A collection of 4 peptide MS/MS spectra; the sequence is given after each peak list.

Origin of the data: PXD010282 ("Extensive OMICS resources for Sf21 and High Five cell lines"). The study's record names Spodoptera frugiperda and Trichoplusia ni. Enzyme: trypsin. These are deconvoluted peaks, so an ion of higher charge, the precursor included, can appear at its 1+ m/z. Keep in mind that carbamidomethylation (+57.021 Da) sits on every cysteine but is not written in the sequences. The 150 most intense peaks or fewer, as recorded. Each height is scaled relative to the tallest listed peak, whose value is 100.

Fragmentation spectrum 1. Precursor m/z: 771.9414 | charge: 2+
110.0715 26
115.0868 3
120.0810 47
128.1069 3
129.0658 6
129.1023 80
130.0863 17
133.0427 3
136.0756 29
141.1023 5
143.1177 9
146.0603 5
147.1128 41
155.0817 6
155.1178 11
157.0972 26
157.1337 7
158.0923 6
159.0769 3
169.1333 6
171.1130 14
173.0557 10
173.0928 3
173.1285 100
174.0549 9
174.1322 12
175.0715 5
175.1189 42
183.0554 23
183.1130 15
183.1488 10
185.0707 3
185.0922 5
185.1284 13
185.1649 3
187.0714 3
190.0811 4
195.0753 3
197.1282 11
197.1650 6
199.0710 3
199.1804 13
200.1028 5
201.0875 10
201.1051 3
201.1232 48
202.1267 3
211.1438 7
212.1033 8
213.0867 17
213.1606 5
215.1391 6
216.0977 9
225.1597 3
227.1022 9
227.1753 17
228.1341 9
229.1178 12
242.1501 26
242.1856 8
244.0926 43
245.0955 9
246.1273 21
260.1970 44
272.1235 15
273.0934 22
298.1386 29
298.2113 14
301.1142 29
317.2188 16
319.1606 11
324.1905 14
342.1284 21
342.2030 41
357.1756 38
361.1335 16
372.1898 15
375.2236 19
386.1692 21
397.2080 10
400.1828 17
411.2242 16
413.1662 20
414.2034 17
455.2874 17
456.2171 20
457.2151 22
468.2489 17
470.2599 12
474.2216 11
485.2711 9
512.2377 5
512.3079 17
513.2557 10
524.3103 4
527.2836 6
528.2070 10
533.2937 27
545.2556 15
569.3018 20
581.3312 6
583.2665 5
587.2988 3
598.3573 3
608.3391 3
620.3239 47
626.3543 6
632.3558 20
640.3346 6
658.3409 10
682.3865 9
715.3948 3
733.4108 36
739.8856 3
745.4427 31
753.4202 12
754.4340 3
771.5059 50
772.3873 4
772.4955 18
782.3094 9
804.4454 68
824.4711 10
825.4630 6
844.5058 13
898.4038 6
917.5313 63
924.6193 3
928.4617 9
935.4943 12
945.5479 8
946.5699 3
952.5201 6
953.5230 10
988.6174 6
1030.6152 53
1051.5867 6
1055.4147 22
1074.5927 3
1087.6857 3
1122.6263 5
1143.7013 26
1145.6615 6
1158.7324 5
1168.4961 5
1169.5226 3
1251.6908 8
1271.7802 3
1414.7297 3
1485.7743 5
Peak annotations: 129.1023 a2 | 804.4454 y8 | 917.5313 y9 | 1030.6152 y10 | 620.3239 y6 | 260.1970 y2 | 244.0926 internal-DGA | 147.1128 y1 | 357.1756 internal-DGAL | 733.4108 y7 | 533.2937 y5 | 1143.7013 y11 | 242.1501 internal-GAL | 157.0972 b2 | 375.2236 y3 | 130.0863 y1-NH3 | 400.1828 b5 | 361.1335 internal-SSAD | 272.1235 b3 | 372.1898 a5 | 298.2113 internal-ALL | 245.0955 internal-DGA M+1 | 242.1856 y2-H2O | 626.3543 b7 | 598.3573 a7 | 608.3391 b7-H2O | 715.3948 y7-H2O
Possible identities: {"GVDGALLLALSSADLK": "99%"}

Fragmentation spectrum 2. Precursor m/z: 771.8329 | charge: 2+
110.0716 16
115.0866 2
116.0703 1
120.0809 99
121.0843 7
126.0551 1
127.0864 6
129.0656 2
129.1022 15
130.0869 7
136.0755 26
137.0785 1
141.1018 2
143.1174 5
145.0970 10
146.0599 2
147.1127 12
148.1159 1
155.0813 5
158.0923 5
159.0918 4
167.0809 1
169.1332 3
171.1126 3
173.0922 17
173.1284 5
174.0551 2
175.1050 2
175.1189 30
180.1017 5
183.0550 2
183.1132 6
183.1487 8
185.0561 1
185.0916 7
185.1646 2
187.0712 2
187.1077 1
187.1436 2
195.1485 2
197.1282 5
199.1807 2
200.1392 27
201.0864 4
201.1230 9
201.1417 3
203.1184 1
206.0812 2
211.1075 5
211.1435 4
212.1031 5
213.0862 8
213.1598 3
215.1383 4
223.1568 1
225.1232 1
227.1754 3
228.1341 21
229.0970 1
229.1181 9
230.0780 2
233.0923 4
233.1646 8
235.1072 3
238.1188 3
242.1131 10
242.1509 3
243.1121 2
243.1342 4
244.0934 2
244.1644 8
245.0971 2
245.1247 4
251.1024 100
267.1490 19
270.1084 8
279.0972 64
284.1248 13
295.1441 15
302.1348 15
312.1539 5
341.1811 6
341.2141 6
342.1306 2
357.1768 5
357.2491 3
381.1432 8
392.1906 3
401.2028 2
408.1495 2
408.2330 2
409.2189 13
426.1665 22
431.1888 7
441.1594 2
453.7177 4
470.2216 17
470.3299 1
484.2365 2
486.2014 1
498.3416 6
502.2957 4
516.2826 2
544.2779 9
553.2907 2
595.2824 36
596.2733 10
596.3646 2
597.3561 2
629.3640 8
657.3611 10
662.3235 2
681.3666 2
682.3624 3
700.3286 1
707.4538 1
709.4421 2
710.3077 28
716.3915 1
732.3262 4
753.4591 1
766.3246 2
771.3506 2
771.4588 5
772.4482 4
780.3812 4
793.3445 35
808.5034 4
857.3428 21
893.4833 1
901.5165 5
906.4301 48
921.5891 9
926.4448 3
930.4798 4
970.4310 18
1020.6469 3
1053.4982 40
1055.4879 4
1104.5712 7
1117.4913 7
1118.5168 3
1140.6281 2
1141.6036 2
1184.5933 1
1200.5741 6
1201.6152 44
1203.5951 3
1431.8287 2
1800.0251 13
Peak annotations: 251.1024 a2 | 120.0809 immonium F | 279.0972 b2 | 906.4301 y8-CH4SO | 1053.4982 y9-CH4SO | 595.2824 y5 | 793.3445 y7-CH4SO | 175.1189 y1 | 710.3077 y6 | 136.0755 immonium Y | 426.1665 b3 | 857.3428 y7 | 970.4310 y8 | 409.2189 y3 | 121.0843 immonium F M+1 | 1117.4913 y9 | 1200.5741 y10-CH4SO | 158.0923 y1-NH3 | 245.1247 y2-NH3 | 392.1906 y3-NH3 | 408.1495 b3-H2O | 137.0785 immonium Y M+1
Possible identities: {"DYFFLM[Oxidation]DGEFSR": "99%"}

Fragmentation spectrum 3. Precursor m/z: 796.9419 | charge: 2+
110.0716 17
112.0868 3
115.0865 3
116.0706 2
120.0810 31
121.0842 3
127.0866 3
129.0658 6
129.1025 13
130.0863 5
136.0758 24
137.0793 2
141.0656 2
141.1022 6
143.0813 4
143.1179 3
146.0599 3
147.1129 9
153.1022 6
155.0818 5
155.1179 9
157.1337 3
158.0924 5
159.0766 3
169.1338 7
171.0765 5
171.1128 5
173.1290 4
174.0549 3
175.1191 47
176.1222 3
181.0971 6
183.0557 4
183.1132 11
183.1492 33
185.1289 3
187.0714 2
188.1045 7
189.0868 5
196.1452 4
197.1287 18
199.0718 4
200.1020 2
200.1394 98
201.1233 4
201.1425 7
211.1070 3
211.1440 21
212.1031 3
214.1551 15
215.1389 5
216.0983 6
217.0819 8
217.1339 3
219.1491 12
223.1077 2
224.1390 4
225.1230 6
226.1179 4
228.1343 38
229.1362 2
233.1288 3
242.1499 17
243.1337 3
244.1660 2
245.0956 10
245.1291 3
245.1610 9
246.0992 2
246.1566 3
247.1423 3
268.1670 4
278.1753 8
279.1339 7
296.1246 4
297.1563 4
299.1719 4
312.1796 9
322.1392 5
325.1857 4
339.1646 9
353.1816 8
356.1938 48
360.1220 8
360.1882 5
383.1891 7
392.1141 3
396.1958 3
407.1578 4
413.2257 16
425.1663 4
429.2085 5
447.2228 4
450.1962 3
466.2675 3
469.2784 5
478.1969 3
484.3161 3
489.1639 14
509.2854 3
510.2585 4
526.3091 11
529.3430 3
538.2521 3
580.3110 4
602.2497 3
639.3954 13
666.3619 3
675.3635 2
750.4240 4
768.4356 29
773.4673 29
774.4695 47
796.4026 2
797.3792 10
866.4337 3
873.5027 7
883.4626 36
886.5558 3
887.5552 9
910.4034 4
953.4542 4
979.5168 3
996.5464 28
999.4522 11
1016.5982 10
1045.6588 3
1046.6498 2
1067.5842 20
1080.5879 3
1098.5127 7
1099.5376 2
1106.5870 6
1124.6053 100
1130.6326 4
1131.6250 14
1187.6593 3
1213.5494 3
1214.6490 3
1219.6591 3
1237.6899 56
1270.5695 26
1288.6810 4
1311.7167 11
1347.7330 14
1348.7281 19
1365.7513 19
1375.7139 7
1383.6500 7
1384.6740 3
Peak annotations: 1124.6053 y10 | 200.1394 a2 | 1237.6899 y11 | 356.1938 b3 | 175.1191 y1 | 228.1343 b2 | 883.4626 y7 | 768.4356 y6 | 996.5464 y8 | 1365.7513 y12 | 1348.7281 y12-NH3 | 197.1287 internal-LT-H2O | 242.1499 internal-IQ | 110.0716 immonium H | 413.2257 y3 | 214.1551 internal-IQ-CO | 1347.7330 y12-H2O | 639.3954 y5 | 526.3091 y4 | 312.1796 y2 | 339.1646 b3-NH3 | 201.1425 a2 M+1 | 129.0658 internal-GA | 1106.5870 y10-H2O | 225.1230 internal-EL-H2O | 215.1389 internal-LT | 469.2784 b4 | 158.0924 y1-NH3 | 171.1128 internal-LG | 299.1719 internal-QLG | 750.4240 y6-H2O | 580.3110 b6-NH3 | 211.1070 b2-NH3 | 509.2854 y4-NH3 | 866.4337 y7-NH3 | 157.1337 internal-AI-CO | 979.5168 y8-NH3 | 396.1958 y3-NH3 | 176.1222 y1 M+1 | 143.1179 internal-LG-CO | 112.0868 immonium R-NH3 | 185.1289 internal-AI | 243.1337 internal-EL | 229.1362 b2 M+1
Possible identities: {"NIQLGAIDELLTHR": "99%"}

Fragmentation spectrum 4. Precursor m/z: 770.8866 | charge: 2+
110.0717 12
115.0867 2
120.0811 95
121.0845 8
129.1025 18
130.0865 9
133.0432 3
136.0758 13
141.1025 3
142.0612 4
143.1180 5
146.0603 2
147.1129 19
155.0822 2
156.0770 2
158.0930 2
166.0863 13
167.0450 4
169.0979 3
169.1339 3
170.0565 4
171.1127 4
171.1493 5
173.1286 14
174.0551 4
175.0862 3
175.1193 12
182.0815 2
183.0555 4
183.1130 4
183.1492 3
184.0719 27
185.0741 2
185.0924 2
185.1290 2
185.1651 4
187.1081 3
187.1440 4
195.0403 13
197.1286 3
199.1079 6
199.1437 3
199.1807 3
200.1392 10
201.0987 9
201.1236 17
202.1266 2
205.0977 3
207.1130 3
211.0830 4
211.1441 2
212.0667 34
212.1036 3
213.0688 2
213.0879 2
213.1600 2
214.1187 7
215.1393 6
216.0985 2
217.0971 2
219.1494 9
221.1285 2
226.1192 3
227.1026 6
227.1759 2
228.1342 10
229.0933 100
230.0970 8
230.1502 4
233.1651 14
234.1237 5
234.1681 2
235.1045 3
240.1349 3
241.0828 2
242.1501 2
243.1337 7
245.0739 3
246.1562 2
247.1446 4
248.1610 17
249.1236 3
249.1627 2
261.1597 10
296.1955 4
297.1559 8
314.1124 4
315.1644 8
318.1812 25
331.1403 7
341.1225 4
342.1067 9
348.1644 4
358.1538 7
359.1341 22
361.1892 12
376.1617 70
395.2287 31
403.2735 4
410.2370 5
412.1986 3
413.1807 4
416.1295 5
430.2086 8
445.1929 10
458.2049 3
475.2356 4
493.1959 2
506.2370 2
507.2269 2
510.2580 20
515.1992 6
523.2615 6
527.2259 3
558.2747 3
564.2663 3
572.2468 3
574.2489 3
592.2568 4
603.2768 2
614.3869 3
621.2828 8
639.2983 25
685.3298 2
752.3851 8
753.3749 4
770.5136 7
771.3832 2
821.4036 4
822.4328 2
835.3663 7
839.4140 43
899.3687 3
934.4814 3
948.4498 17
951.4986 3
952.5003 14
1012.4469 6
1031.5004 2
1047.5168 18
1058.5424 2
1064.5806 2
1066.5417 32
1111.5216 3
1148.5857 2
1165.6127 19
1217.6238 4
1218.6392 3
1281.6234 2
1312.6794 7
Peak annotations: 229.0933 b2 | 120.0811 immonium F | 376.1617 b3 | 839.4140 y7 | 212.0667 b2-NH3 | 1066.5417 y9 | 395.2287 y3 | 639.2983 y5 | 359.1341 b3-NH3 | 510.2580 y4 | 147.1129 y1 | 1165.6127 y10 | 129.1025 y1-H2O | 201.1236 internal-IS | 248.1610 y2 | 952.5003 y8 | 173.1286 internal-IS-CO | 361.1892 internal-NFV | 228.1342 internal-NI | 445.1929 internal-SIED | 200.1392 internal-NI-CO | 130.0865 y1-NH3 | 201.0987 a2 | 219.1494 internal-FV-CO | 121.0845 immonium F M+1 | 297.1559 internal-NIS-H2O | 621.2828 y5-H2O | 752.3851 y6 | 230.0970 b2 M+1 | 315.1644 internal-NIS | 358.1538 b3-H2O | 243.1337 internal-IE | 214.1187 internal-VN | 1312.6794 y11 | 215.1393 internal-IE-CO | 348.1644 a3 | 247.1446 internal-FV | 183.1130 internal-IS-H2O | 211.0830 b2-H2O | 230.1502 y2-H2O | 821.4036 y7-H2O | 475.2356 b4 | 934.4814 y8-H2O | 249.1236 internal-FT | 458.2049 b4-NH3 | 572.2468 b5-NH3 | 221.1285 internal-FT-CO | 213.0688 b2-NH3 M+1 | 249.1627 y2 M+1 | 202.1266 internal-IS M+1 | 493.1959 internal-EDFT | 685.3298 b6-NH3 | 1148.5857 y10-NH3
Possible identities: {"NNFVNISIEDFTK": "99%"}